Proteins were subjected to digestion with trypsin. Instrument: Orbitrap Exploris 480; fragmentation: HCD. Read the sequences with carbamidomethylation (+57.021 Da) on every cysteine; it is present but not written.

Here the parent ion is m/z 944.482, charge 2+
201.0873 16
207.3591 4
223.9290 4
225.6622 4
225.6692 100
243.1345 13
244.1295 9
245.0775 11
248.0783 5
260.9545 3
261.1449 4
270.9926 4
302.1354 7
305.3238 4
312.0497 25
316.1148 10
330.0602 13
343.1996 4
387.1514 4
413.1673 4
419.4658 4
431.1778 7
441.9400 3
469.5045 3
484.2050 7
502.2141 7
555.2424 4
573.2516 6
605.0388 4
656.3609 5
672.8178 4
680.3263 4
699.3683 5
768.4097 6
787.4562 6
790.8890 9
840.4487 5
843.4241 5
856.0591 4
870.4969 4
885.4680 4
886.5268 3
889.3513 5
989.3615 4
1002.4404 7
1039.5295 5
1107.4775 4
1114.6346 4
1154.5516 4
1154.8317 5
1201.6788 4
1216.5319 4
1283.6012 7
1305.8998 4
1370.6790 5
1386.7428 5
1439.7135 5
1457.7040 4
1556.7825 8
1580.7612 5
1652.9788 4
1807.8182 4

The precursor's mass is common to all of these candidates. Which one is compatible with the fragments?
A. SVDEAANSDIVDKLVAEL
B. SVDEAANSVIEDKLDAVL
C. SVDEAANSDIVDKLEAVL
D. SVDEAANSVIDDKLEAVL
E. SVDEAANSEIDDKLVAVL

Choice A, SVDEAANSDIVDKLVAEL.

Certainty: 0.99
Explained peaks: {"243.1345": "y2-H2O", "316.1148": "internal DEA", "1556.7825": "b15", "431.1778": "b4", "1002.4404": "b10", "484.2050": "b5-H2O", "302.1354": "b3", "502.2141": "b5", "573.2516": "b6", "787.4562": "y7", "889.3513": "b9", "1439.7135": "b14-H2O", "1386.7428": "y13", "555.2424": "b6-H2O", "261.1449": "y2", "413.1673": "b4-H2O", "1201.6788": "y11", "672.8178": "b13 2+", "1457.7040": "b14", "387.1514": "internal DEAA", "1216.5319": "b12", "1114.6346": "y10", "343.1996": "internal VDK", "886.5268": "y8"}